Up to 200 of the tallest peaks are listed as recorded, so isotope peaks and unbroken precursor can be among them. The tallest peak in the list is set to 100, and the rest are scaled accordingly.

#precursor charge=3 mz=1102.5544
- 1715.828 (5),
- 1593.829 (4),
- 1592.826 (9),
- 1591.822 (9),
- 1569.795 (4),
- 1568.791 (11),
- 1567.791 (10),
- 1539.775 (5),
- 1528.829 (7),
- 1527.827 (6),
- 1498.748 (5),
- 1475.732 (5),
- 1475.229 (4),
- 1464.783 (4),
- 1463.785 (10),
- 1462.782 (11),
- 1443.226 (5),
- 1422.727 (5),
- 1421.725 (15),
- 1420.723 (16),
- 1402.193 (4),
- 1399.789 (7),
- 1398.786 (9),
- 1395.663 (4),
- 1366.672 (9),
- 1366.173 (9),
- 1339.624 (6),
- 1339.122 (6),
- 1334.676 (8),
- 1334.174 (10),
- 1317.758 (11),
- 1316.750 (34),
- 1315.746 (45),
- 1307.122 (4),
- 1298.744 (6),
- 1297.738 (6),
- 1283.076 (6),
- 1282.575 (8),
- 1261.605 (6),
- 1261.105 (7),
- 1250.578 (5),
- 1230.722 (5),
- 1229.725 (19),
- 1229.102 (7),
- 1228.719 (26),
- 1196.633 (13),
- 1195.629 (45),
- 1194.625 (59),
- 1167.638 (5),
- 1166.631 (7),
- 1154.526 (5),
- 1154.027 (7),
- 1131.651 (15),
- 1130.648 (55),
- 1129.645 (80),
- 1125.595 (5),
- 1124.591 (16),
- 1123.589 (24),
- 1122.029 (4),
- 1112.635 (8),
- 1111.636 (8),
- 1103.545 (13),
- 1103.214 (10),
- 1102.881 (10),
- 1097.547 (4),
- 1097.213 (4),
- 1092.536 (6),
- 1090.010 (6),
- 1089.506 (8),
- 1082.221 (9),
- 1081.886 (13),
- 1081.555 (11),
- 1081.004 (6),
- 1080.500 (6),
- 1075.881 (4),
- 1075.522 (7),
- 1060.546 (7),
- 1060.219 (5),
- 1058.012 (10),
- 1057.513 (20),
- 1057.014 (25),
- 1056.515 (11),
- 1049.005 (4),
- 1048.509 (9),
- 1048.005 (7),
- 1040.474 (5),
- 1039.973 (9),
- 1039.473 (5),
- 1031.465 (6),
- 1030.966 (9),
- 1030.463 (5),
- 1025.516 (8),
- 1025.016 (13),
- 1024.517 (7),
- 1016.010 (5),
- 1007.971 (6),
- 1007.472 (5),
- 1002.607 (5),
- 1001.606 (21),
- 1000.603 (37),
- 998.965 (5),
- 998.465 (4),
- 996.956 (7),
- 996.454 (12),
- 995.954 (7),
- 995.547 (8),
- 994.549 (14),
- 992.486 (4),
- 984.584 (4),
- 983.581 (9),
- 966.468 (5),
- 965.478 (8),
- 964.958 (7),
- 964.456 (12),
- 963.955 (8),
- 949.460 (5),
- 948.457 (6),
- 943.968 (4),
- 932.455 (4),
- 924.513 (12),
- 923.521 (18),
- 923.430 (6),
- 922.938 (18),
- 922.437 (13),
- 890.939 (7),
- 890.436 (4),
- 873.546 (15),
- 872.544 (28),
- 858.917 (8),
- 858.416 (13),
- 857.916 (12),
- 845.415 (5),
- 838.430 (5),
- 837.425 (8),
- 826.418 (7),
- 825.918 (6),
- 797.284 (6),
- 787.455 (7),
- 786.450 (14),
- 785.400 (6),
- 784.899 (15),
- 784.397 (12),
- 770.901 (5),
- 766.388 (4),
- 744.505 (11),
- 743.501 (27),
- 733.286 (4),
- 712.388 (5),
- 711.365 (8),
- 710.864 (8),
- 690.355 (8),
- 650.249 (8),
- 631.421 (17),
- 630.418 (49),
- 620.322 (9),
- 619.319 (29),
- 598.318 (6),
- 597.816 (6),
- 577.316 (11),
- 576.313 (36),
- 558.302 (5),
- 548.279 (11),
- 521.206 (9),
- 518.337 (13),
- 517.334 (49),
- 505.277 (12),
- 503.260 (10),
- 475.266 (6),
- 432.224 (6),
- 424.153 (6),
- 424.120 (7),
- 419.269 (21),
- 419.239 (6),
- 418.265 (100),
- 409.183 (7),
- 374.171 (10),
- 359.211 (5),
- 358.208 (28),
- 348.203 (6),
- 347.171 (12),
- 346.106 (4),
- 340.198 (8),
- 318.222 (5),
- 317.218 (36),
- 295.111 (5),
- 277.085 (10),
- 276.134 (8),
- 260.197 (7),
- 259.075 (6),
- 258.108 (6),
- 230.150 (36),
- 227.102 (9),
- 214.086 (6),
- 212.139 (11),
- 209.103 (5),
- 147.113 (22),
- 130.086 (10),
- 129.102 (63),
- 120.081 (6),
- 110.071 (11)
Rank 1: TKQFAPIHAEAPEFM(+15.99)EM(+15.99)SVEQEILVTGIK
Probability correct: 0.99
Lower-ranked matches: none
Mods: oxidation on M15 and oxidation on M17
Calculated monoisotopic mass: 3304.6360 Da
Precursor error: +1.6 ppm
Intensity explained: 79%
Backbone bonds with an ion: 24 of 28
Source protein: ATP synthase F(1) complex subunit beta, mitochondrial (ATP5F1B, P06576)
Species: Homo sapiens
Order taken from the database: T1-K2, P6-I7, H8-A9, P12-E13
Fragment matches: y1+ at 147.11; y2+ at 260.20; y3+ at 317.22; y4+ at 418.27; y5+ at 517.33; y6+ at 630.42; y7+ at 743.50; y8+ at 872.54; y9+ at 1000.60; y10+ at 1129.65; y11+ at 1228.72; y12+ at 1315.75; y13+ at 1462.78; y14+ at 1591.82; y18++ at 1056.52; b2+ at 230.15; b3+ at 358.21; b4+ at 505.28; b5+ at 576.31; b7+ at 786.45; b9+ at 994.55; b10+ at 1123.59; b11+ at 1194.63; b11++ at 597.82; b13+ at 1420.72; b13++ at 710.86; b14+ at 1567.79; b14++ at 784.40; b15++ at 857.92; b16++ at 922.44; b17++ at 995.95; b18++ at 1039.47; y1-H2O+ at 129.10; y1-NH3+ at 130.09; y9-NH3+ at 983.58; y10-H2O+ at 1111.64; y12-H2O+ at 1297.74; y13-CH4SO+ at 1398.79; y14-CH4SO+ at 1527.83; y18-CH4SO++ at 1024.52; y18-NH3++ at 1048.01; b2-H2O+ at 212.14; b3-H2O+ at 340.20; b5-H2O+ at 558.30; b18-H2O++ at 1030.46; b18-NH3++ at 1030.97; b19-NH3++ at 1080.50; a11+ at 1166.63; HA internal at 209.10; PE internal at 227.10; EQ internal at 258.11; M(+15.99)E-H2O internal at 259.08; QF internal at 276.13; M(+15.99)E internal at 277.09; FM(+15.99) internal at 295.11; QFA internal at 347.17; PIH internal at 348.20; PEF internal at 374.17; HAEA internal at 409.18; APIH internal at 419.24; M(+15.99)EM(+15.99) internal at 424.12; EFM(+15.99) internal at 424.15; KQFA internal at 475.27; PEFM(+15.99) internal at 521.21; PIHAE internal at 548.28; PIHAEA internal at 619.32; PEFM(+15.99)E internal at 650.25; PEFM(+15.99)EM(+15.99) internal at 797.28; H immonium at 110.07; F immonium at 120.08; y3+ iso1 at 318.22; b3+ iso1 at 359.21; y4+ iso1 at 419.27; y5+ iso1 at 518.34; b5+ iso1 at 577.32; b11++ iso1 at 598.32; PIHAEA internal iso1 at 620.32; y6+ iso1 at 631.42; b13++ iso1 at 711.37; y7+ iso1 at 744.51; b14++ iso1 at 784.90; b14++ iso2 at 785.40; b7+ iso1 at 787.46; b15++ iso1 at 858.42; b15++ iso2 at 858.92; y8+ iso1 at 873.55; b16++ iso1 at 922.94; y9-NH3+ iso1 at 984.58; b9+ iso1 at 995.55; b17++ iso1 at 996.45; b17++ iso2 at 996.96; y9+ iso1 at 1001.61; y9+ iso2 at 1002.61; y18-CH4SO++ iso1 at 1025.02; y18-CH4SO++ iso2 at 1025.52; b18-NH3++ iso1 at 1031.47; b18++ iso1 at 1039.97; b18++ iso2 at 1040.47; y18-NH3++ iso1 at 1048.51; y18-NH3++ iso2 at 1049.01; y18++ iso1 at 1057.01; y18++ iso2 at 1057.51; y18++ iso3 at 1058.01; b19-NH3++ iso1 at 1081.00; y10-H2O+ iso1 at 1112.64; b10+ iso1 at 1124.59; b10+ iso2 at 1125.60; y10+ iso1 at 1130.65; y10+ iso2 at 1131.65; a11+ iso1 at 1167.64; b11+ iso1 at 1195.63; b11+ iso2 at 1196.63; y11+ iso1 at 1229.73; y11+ iso2 at 1230.72; y12-H2O+ iso1 at 1298.74; y12+ iso1 at 1316.75; y12+ iso2 at 1317.76; y13-CH4SO+ iso1 at 1399.79; b13+ iso1 at 1421.73; b13+ iso2 at 1422.73; y13+ iso1 at 1463.79; y13+ iso2 at 1464.78; y14-CH4SO+ iso1 at 1528.83; b14+ iso1 at 1568.79; b14+ iso2 at 1569.80; y14+ iso1 at 1592.83; y14+ iso2 at 1593.83

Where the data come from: Sample species: Homo sapiens. The digest was prepared with trypsin. The spectra come from Q Exactive, and fragmentation was by HCD.